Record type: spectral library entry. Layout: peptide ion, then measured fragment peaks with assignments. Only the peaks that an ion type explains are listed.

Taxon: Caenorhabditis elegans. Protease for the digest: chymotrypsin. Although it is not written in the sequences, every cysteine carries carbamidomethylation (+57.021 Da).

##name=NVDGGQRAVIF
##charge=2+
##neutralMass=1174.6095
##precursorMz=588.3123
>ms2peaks
120.081[74] "F immonium",166.087[115] "y1",186.124[845] "a2",214.119[152] "b2",279.171[84] "y2",727.349[32] "b7",790.460[38] "y7",798.391[70] "b8",
847.481[403] "y8",869.460[135] "a9",880.431[28] "b9-17",897.455[144] "b9",944.496[32] "y9-18",945.483[91] "y9-17",962.507[999] "y9"
$$$$
Estimated confidence: 99%